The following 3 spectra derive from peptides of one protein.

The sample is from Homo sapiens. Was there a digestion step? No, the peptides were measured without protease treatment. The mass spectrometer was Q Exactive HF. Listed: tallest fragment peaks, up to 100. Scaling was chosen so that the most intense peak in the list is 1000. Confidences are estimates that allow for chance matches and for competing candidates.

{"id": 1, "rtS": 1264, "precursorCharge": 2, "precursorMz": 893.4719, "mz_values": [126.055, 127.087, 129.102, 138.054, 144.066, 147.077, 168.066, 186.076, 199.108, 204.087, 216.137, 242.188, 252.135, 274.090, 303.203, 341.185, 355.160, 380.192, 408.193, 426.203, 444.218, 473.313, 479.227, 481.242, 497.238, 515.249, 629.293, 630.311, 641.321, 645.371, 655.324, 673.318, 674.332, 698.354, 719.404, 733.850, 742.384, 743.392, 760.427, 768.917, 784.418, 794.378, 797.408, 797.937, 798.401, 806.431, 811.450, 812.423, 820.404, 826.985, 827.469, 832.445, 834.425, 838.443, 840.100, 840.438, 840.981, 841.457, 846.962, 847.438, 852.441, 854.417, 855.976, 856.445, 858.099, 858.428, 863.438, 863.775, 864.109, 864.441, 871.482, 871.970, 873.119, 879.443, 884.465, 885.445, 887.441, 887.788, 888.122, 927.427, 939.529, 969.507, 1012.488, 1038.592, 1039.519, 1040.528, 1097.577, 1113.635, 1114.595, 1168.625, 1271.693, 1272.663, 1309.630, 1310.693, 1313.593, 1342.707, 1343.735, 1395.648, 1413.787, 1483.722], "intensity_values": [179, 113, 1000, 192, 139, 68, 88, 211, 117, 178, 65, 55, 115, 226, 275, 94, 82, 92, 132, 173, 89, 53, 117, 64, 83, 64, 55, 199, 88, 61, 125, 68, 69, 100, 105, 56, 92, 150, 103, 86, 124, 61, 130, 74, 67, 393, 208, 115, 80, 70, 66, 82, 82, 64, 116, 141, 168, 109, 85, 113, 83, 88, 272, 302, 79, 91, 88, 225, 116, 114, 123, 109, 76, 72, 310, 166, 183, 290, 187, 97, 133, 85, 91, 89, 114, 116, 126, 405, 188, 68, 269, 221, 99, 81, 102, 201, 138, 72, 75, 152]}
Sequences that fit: {"SSPTAAGTPNKETAGLKVG": 0.99}
Fragment ions: 303.203 = y3 | 473.313 = y5 | 645.371 = y7 | 1113.635 = y11 | 1271.693 = y13 | 1342.707 = y14 | 1413.787 = y15 | 444.218 = b5 | 515.249 = b6 | 673.318 = b8 | 1012.488 = b11 | 1313.593 = b14 | 1483.722 = b16 | 742.384 = b16^2 | 806.431 = b17^2 | 855.976 = b18^2 | 840.981 = y18-H2O^2 | 841.457 = y18-NH3^2 | 355.160 = b4-H2O | 426.203 = b5-H2O | 497.238 = b6-H2O | 655.324 = b8-H2O | 733.850 = b16-NH3^2 | 797.408 = b17-H2O^2 | 797.937 = b17-NH3^2 | 846.962 = b18-H2O^2 | 847.438 = b18-NH3^2 | 147.077 = a2 | 884.465 = prec-H2O^2 | 341.185 = int(PTAA) | 641.321 = int(PNKETA)

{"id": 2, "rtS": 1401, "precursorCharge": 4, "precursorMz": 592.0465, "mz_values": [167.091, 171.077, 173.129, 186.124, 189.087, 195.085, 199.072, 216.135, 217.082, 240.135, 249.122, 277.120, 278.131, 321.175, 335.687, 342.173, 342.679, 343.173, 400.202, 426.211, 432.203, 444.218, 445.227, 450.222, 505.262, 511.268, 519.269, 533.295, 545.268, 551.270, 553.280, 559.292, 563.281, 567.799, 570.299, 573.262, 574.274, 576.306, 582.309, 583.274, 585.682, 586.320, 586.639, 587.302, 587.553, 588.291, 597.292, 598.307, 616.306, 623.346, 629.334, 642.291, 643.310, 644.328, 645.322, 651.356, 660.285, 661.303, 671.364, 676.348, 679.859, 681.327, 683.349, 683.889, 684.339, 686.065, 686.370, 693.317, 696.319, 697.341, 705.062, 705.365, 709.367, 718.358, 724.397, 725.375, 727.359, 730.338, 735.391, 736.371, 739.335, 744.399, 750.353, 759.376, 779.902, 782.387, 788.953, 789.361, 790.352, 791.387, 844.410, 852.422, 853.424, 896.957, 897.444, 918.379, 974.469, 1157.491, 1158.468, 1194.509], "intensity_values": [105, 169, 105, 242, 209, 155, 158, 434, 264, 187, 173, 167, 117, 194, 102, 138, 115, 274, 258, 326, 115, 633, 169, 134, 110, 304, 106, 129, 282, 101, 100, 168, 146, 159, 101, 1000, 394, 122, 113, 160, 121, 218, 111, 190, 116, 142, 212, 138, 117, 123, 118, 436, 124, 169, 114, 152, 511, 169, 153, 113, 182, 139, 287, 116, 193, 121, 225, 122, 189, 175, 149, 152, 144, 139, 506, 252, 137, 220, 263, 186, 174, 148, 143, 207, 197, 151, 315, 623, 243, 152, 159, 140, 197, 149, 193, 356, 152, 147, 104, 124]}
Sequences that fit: {"RGETESEEFEKLKQKQQEAA": 0.99}
Fragment ions: 724.397 = y12^2 | 853.424 = y14^2 | 896.957 = y15^2 | 598.307 = y15^3 | 343.173 = b3 | 444.218 = b4 | 573.262 = b5 | 660.285 = b6 | 918.379 = b8 | 1194.509 = b10 | 782.387 = b13^2 | 759.376 = b19^3 | 779.902 = y13-H2O^2 | 426.211 = b4-H2O | 278.131 = b5-H2O^2 | 642.291 = b6-H2O | 545.268 = a5 | 587.553 = prec-H2O^4 | 445.227 = b4 13C | 574.274 = b5 13C | 897.444 = y15^2 13C

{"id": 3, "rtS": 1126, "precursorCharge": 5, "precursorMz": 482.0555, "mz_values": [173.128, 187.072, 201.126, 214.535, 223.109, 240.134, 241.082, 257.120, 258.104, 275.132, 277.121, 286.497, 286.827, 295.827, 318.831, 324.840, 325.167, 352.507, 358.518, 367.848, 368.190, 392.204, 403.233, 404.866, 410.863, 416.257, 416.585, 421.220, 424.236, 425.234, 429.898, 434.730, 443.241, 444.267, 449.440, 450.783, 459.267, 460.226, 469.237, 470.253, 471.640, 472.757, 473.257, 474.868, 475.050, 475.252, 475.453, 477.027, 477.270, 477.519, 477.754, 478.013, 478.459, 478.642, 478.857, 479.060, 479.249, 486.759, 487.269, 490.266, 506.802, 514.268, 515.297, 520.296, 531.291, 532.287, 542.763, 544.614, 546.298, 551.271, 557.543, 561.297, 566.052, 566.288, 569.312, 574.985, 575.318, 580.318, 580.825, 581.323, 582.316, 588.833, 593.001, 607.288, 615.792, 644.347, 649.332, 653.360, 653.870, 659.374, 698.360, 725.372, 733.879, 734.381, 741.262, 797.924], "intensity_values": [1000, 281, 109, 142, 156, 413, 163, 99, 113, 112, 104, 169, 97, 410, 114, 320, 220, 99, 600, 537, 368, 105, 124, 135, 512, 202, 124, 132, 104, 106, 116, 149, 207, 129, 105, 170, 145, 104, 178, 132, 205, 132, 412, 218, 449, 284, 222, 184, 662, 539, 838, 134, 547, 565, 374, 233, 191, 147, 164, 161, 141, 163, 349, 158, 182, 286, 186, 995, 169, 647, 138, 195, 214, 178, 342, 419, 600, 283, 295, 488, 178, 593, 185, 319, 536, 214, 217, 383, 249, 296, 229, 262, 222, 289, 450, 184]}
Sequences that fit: {"RRRGETESEEFEKLKQKQQ": 0.99}
Fragment ions: 275.132 = y2 | 403.233 = y3 | 531.291 = y4 | 659.374 = y5 | 450.783 = y7^2 | 515.297 = y8^2 | 588.833 = y9^2 | 653.360 = y10^2 | 443.241 = b7^2 | 295.827 = b7^3 | 486.759 = b8^2 | 324.840 = b8^3 | 551.271 = b9^2 | 367.848 = b9^3 | 615.792 = b10^2 | 410.863 = b10^3 | 257.120 = y2-H2O | 258.104 = y2-NH3 | 514.268 = y4-NH3 | 506.802 = y8-NH3^2 | 580.318 = y9-NH3^2 | 644.347 = y10-H2O^2 | 434.730 = b7-NH3^2 | 477.754 = b8-H2O^2 | 542.763 = b9-NH3^2 | 607.288 = b10-NH3^2 | 478.459 = prec-H2O^5 | 478.642 = prec-NH3^5 | 487.269 = b8^2 13C | 580.825 = y9-NH3^2 13C | 653.870 = y10^2 13C

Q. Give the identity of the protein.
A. Caldesmon (CALD1, Q05682).

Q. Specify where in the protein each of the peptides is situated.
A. RRRGETESEEFEKLKQKQQ (541-559), RGETESEEFEKLKQKQQEAA (543-562), SSPTAAGTPNKETAGLKVG (723-741).

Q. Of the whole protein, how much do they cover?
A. Of the 793 residues in the protein, the peptides cover 41, or 5%.